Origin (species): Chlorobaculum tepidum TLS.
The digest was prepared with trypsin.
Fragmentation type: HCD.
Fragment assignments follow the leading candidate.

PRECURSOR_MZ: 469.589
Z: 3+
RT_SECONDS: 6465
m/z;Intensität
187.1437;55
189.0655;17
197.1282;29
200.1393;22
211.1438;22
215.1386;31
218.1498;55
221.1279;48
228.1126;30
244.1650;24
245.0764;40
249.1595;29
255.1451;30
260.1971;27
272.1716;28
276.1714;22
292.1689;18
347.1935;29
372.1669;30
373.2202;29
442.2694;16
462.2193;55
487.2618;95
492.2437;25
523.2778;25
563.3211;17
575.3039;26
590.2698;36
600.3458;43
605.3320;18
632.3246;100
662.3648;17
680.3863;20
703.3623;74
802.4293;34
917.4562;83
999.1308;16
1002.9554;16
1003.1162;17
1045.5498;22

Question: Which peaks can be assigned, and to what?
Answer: 187.1437 (a2) | 197.1282 (b2-H2O) | 200.1393 (y2-H2O) | 215.1386 (b2) | 218.1498 (y2) | 245.0764 (int. DE) | 276.1714 (int. FK) | 347.1935 (y3) | 462.2193 (y4) | 492.2437 (int. TFKD) | 523.2778 (y10^2) | 575.3039 (y5) | 605.3320 (b5) | 632.3246 (y6) | 703.3623 (y7) | 802.4293 (y8) | 917.4562 (y9) | 1045.5498 (y10)

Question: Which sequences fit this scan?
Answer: ITFKDVAGLDEAK (almost certain)